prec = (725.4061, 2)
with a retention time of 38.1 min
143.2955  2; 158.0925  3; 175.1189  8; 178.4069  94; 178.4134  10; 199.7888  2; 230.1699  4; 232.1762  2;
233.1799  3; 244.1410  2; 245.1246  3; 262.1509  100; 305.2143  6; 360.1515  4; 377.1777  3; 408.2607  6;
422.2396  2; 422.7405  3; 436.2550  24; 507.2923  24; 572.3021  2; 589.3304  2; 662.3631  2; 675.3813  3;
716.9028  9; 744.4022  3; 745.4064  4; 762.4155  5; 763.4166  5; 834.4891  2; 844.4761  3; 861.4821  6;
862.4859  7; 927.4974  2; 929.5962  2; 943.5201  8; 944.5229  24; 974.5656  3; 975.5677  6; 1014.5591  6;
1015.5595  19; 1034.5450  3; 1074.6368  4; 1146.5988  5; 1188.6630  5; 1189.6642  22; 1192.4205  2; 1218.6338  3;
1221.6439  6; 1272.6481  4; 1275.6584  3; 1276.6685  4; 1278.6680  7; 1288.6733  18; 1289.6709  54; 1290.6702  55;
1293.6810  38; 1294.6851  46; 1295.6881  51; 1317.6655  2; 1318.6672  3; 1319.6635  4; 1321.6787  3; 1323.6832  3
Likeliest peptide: [+304.2071]-MAPASVLVDSR
Reliability: confident
Modified residues: a TMTpro tag on the N-terminus | Theoretical neutral mass: 1448.7982 Da | Protein match: Zinc phosphodiesterase ELAC protein 2 (ELAC2, Q9BQ52) | Position in protein: 343-353 | Residues the ladder does not order: P3-A4
Annotation:
143.2955  2 none; 158.0925  3 y1-NH3; 175.1189  8 y1; 178.4069  94 none; 178.4134  10 none; 199.7888  2 none; 230.1699  4 none; 232.1762  2 none;
233.1799  3 none; 244.1410  2 y2-H2O; 245.1246  3 y2-NH3; 262.1509  100 y2; 305.2143  6 intact tag; 360.1515  4 y3-NH3; 377.1777  3 y3; 408.2607  6 a1;
422.2396  2 none; 422.7405  3 none; 436.2550  24 b1; 507.2923  24 b2; 572.3021  2 y5-NH3; 589.3304  2 y5; 662.3631  2 none; 675.3813  3 b4;
716.9028  9 none; 744.4022  3 b5-H2O; 745.4064  4 none; 762.4155  5 b5; 763.4166  5 none; 834.4891  2 none; 844.4761  3 none; 861.4821  6 b6;
862.4859  7 none; 927.4974  2 none; 929.5962  2 none; 943.5201  8 y9; 944.5229  24 none; 974.5656  3 b7; 975.5677  6 none; 1014.5591  6 y10;
1015.5595  19 none; 1034.5450  3 none; 1074.6368  4 none; 1146.5988  5 none; 1188.6630  5 b9; 1189.6642  22 none; 1192.4205  2 none; 1218.6338  3 none;
1221.6439  6 none; 1272.6481  4 none; 1275.6584  3 none; 1276.6685  4 none; 1278.6680  7 none; 1288.6733  18 none; 1289.6709  54 none; 1290.6702  55 none;
1293.6810  38 none; 1294.6851  46 none; 1295.6881  51 none; 1317.6655  2 none; 1318.6672  3 none; 1319.6635  4 none; 1321.6787  3 none; 1323.6832  3 none

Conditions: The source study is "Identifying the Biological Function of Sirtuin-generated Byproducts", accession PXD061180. Sample species: Homo sapiens. Proteolysis was carried out with trypsin. Fragmentation: HCD; instrument: Orbitrap Fusion Lumos.